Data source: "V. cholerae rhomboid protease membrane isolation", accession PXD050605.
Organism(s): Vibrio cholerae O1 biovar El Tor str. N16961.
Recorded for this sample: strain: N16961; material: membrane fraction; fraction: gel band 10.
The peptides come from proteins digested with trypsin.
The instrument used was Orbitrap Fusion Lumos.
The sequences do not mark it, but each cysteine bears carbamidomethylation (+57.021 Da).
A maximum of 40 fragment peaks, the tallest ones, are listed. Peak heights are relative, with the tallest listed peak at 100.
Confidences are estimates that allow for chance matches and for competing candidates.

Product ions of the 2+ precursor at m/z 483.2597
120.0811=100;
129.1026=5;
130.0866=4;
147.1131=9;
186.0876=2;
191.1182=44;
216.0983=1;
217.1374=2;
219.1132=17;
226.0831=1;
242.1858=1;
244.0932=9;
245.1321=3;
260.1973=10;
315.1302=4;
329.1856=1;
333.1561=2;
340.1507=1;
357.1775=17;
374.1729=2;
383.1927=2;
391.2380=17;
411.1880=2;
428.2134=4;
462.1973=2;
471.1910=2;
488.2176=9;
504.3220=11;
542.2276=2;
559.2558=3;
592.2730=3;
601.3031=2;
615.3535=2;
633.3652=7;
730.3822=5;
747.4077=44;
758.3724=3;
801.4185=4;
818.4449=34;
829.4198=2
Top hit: FANEIMLK (high)
PTMs: none
Backbone bonds with an ion: 7 of 7
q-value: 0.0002
Protein: Acyl protein synthase/acyl-CoA reductase RfbN (VC_0251, Q9KV99)
Protein positions: 781-788
Species: Vibrio cholerae
Order taken from the database: none
Fragment matches: 147.1131 y1 | 260.1973 y2 | 391.2380 y3 | 504.3220 y4 | 633.3652 y5 | 747.4077 y6 | 818.4449 y7 | 219.1132 b2 | 333.1561 b3 | 462.1973 b4 | 129.1026 y1-H2O | 130.0866 y1-NH3 | 242.1858 y2-H2O | 615.3535 y5-H2O | 730.3822 y6-NH3 | 801.4185 y7-NH3 | 191.1182 a2 | 186.0876 internal-AN | 216.0983 internal-NE-CO | 217.1374 internal-IM-CO | 226.0831 internal-NE-H2O | 244.0932 internal-NE | 245.1321 internal-IM | 315.1302 internal-ANE | 357.1775 internal-NEI | 374.1729 internal-EIM | 428.2134 internal-ANEI | 488.2176 internal-NEIM | 120.0811 immonium F